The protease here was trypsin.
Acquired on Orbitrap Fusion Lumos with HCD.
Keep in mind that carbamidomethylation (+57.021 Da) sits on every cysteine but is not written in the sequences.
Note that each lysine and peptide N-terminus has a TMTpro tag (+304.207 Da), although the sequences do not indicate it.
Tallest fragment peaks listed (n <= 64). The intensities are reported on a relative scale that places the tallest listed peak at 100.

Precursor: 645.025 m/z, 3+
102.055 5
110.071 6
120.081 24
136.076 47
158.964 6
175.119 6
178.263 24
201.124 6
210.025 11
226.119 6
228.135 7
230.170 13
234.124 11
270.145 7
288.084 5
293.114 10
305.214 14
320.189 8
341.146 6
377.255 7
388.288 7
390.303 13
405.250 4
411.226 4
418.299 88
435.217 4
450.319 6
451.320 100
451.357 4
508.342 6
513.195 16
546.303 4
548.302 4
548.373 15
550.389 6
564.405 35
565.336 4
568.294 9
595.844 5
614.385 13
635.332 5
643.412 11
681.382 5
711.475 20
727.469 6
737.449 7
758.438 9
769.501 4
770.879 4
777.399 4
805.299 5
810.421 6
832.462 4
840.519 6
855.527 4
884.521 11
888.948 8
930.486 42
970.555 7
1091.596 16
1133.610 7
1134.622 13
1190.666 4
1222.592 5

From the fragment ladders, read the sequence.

With a charge of 3+, the precursor at m/z 645.025 amounts to 1932.053 Da as a neutral molecule.

y series read C-terminus first; origin at water plus a proton (19.018):
y1 451.320: +432.302 = K(+304.21)
y2 564.405: +113.085 = L/I
y3 711.475: +147.070 = F
y4 840.519: +129.044 = E
How far from the last y ion to MH+? 1092.54 = a gap, not read here

b ladder, starting at 1.007 for a proton, read from the N-terminus:
b1 418.299: +417.292 = L/I with the terminal +304.21
b3 643.412: +225.113 = perhaps P + Q (order unknown)
b4 758.438: +115.026 = D
b6 930.486: +172.048 = perhaps D + G (order unknown)
b8 1222.592: +292.106 = perhaps E + Y (order unknown)
Taking water and the last b ion from MH+ leaves 692.46 = a gap, not read here

The complement of y 840.519 lies 163.06 from b 930.486: Y

Together the steps give L(225.113 Da)D(172.048 Da)YEFLK, with each open stretch written as its mass. L = Leu or Ile.

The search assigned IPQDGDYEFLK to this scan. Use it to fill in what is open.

Gap 225.113 -> PQ (225.111)
Gap 172.048 -> GD (172.048)
Peptide mass: 1932.049 Da (calculated).

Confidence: confident, 99%
Identified fragments:
  102.055 immonium E
  120.081 immonium F
  136.076 immonium Y
  226.119 int. PQ
  288.084 int. DGD
  293.114 int. YE
  305.214 intact tag
  341.146 int. PQD
  390.303 a1
  418.299 b1
  451.320 y1
  513.195 int. PQDGD
  564.405 y2
  643.412 b3
  711.475 y3
  758.438 b4
  840.519 y4
  930.486 b6
  1222.592 b8